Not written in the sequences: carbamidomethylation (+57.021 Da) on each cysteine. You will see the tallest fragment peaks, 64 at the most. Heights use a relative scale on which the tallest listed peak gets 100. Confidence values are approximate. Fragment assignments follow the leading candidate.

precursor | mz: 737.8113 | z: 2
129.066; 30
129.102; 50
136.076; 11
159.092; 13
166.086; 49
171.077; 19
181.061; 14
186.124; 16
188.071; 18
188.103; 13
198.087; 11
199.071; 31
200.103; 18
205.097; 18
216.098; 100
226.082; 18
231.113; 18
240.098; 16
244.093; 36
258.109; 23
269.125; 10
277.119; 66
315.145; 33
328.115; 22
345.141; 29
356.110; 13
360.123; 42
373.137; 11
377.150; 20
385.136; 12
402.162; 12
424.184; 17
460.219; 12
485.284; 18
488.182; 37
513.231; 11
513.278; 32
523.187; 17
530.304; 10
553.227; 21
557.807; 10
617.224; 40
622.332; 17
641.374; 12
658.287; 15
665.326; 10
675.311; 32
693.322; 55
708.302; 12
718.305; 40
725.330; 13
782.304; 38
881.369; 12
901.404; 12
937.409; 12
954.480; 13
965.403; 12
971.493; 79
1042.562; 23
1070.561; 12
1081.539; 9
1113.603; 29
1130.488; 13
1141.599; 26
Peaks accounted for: immonium Y = 136.076 | y1 = 166.086 | a2 = 188.103 | b2-H2O = 198.087 | b2-NH3 = 199.071 | b2 = 216.098 | y2-H2O = 277.119 | b3-NH3 = 328.115 | b3 = 345.141 | int PM(ox)D = 360.123 | int DQE = 373.137 | b4-NH3 = 385.136 | b4 = 402.162 | int PM(ox)DQ = 488.182 | b5-NH3 = 513.231 | int YPM(ox)D = 523.187 | int PM(ox)DQE = 617.224 | a6 = 665.326 | b6-H2O = 675.311 | b6 = 693.322 | y6-CH4SO = 718.305 | y6 = 782.304 | y7-CH4SO = 881.369 | b8 = 937.409 | y9 = 1130.488
Interpretation: TNEGKYPM(ox)DQEF
P(correct): 0.99
Modified residues: oxidation on M8
Bond coverage: 6 of 11
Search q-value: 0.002
Source protein: Protein disulfide-isomerase (pdi-3, G5ED07)
Position in protein: 320-331
Species: Caenorhabditis elegans
Neutral mass: 1473.608 Da
Stretches of unproven order: T1-N2, K5-Y6, P7-M8, D9-E11

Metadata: The sample originates from Caenorhabditis elegans. Recorded for this sample: strain: syp-4::ha(ie29); gfp::cosa-1(meIs8); genotype: HA-tagged SYP-4, GFP-tagged COSA-1; material: meiotic nuclei from germline; time: young adult (48 hours after L1); medium: peptone-enriched nematode growth medium with E. coli OP50; treatment: bait: anti-HA antibody (SYP-4::HA); extract: anti-HA immunoprecipitation, in-gel digestion. For digestion, chymotrypsin was used.